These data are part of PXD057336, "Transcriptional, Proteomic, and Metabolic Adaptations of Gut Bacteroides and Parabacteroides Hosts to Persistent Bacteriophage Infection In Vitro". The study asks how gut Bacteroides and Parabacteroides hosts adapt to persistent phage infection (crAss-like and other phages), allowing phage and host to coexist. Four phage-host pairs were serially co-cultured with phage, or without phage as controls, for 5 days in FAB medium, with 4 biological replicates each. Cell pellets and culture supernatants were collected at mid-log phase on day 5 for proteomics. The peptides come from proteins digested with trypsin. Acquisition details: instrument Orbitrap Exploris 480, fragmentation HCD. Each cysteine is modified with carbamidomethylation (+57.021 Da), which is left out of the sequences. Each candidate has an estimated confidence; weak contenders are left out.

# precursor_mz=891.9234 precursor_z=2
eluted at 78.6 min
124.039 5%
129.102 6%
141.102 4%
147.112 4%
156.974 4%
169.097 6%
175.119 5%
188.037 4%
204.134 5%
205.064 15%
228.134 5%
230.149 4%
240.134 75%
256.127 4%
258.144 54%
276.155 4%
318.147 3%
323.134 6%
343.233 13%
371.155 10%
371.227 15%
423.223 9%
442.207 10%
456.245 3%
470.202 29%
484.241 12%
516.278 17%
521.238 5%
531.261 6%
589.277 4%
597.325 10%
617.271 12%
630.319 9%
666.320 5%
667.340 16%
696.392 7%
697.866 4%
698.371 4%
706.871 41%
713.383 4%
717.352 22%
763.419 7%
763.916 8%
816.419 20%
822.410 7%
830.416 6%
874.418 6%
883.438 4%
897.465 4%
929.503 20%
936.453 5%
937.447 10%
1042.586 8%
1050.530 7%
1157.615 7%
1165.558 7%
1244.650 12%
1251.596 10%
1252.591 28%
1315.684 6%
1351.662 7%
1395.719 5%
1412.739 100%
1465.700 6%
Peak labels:
- y1, 175.119
- b2, 205.064
- b3, 318.147
- b5, 531.261
- y5, 666.320
- y7, 822.410
- y8, 937.447
- y9, 1050.530
- y10, 1165.558
- y11, 1252.591
- y12, 1351.662
- y13, 1465.700
First choice: GM(ox)LNVSDLN(deam)GVNTFER 0.85
Monoisotopic mass: 1781.8254 Da
Cleavages seen: 10 of 15
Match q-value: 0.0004
Protein: dihydrouracil dehydrogenase (NAD(+)) (DW712_22425, A0A3E4I5F2)